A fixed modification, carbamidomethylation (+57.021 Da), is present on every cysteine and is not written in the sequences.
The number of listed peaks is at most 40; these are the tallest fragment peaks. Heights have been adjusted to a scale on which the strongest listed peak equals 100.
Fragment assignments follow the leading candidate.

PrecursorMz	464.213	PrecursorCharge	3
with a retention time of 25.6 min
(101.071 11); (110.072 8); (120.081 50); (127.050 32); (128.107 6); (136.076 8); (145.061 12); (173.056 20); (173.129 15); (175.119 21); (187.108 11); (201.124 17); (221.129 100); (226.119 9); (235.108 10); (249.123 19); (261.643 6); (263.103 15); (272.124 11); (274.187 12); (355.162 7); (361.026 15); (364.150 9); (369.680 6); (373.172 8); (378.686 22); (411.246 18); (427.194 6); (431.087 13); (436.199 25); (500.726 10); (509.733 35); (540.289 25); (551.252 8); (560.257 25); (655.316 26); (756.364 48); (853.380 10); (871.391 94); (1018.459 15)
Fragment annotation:
- y1, 175.12
- y2, 274.19
- y3, 411.25
- y4, 540.29
- y5, 655.32
- y6, 756.36
- y6++, 378.69
- y7, 871.39
- y7++, 436.20
- y8, 1018.46
- y8++, 509.73
- y9++, 560.26
- b2, 173.06
- b3, 272.12
- b4, 373.17
- y4-H2O++, 261.64
- y6-H2O++, 369.68
- y7-H2O, 853.38
- y7-H2O++, 427.19
- y8-H2O++, 500.73
- y9-H2O++, 551.25
- b4-H2O, 355.16
- a2, 145.06
- internal VT-CO, 173.13
- internal VT, 201.12
- internal TF-CO, 221.13
- internal FD-CO, 235.11
- internal TF, 249.12
- internal FD, 263.10
- internal TFD, 364.15
- immonium H, 110.07
- immonium F, 120.08
Likeliest peptide: GDVTFDTDEHVR
How sure: confident, 99%
Lower-ranked matches: -
Mods: none; Calculated mass: 1389.6161 Da; Bonds covered: 10 of 11; Protein match: Beta-ketothiolase BktB (bktB, Q0KBP1); Protein positions: 210-221; Species: Cupriavidus necator; Precursor neutral mass: 1389.617 Da; Stretches of unproven order: G1-D2

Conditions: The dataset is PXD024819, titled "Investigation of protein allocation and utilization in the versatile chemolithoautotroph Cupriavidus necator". Sample organism: Cupriavidus necator H16. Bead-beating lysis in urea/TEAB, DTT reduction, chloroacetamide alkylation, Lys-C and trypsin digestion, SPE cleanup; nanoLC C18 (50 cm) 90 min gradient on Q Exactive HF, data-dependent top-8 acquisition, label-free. Recorded for this sample: strain: H16 (DSM 428); genome: GCA_000009285.2; material: whole cells; setting: chemostat steady state; medium: minimal medium, ammonium limitation (fructose carbon source); dilution rate: 0.25 per hour. Proteolysis: trypsin. Fragmentation: HCD; instrument: Q Exactive HF.